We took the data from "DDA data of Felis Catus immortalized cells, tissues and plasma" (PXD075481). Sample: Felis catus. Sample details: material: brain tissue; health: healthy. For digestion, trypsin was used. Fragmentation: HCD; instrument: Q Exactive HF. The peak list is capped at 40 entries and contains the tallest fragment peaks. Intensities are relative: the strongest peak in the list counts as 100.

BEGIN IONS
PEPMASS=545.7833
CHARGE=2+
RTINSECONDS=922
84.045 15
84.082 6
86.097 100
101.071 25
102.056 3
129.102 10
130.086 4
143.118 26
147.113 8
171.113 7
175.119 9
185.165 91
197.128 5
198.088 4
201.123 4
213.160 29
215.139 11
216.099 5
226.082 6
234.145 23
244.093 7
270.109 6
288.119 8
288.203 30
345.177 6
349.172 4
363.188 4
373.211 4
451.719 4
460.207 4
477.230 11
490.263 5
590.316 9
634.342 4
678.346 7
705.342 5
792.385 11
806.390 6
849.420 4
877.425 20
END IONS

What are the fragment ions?
86.097 Imm-L/I | 288.203 y2+ | 143.118 a2+ | 101.071 Imm-Q | 84.045 Imm-Q-NH3 | 792.385 y7+ | 175.119 y1+ | 171.113 b2+ | 678.346 y6+ | 490.263 y4+ | 451.719 y8-H2O++

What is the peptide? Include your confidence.
GLQNSTSDLR [99%]
Another precursor seems to contribute: VIATDINESK, charge 2, m/z 545.29; its peaks: 147.113 y1+ | 213.160 b2+ | 234.145 y2+ | 363.188 y3+ | 477.230 y4+ | 590.316 y5+ | 705.342 y6+ | 806.390 y7+ | 877.425 y8+